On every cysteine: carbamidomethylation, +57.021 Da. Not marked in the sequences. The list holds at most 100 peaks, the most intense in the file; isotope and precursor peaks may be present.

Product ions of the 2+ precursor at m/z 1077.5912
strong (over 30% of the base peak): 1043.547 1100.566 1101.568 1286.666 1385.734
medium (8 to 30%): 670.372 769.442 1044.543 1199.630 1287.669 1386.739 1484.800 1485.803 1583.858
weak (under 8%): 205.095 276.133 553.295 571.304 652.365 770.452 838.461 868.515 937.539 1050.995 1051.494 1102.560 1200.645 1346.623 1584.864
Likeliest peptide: GVATEIVVVSVGPTTAQEQLR [90%]
Formula: C93H160N26O32
Theoretical neutral mass: 2153.1692 Da
Precursor mass error: -0.6 ppm
Matched intensity: 93%
Cleavages seen: 7 of 20
Source protein: Electron transfer flavoprotein subunit beta (etfB, Q88F96)
Protein positions: 53-73
Organism: Pseudomonas putida
Observed mass: 2153.168 Da
Interpreted peaks:
mz,ion
1100.566,y10
1286.666,y12
1043.547,y9
1101.568,y10 isotope
1385.734,y13
1287.669,y12 isotope
1484.800,y14
670.372,b7
1199.630,y11
769.442,b8
1386.739,y13 isotope
1044.543,y9 isotope
1485.803,y14 isotope
1583.858,y15
571.304,b6
1584.864,y15 isotope
868.515,b9
937.539,b10-H2O
652.365,b7-H2O
553.295,b6-H2O
770.452,b8 isotope

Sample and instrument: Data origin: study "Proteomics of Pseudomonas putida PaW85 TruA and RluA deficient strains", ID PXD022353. Organism(s): Pseudomonas putida KT2440. Sample conditions: strain: PaW85 (KT2440 isogenic); material: whole cells; genotype: rluA deletion; medium: M9 glucose + casamino acids; time: mid-log phase. The protein sample was treated with trypsin for digestion. Measured on LTQ Orbitrap XL.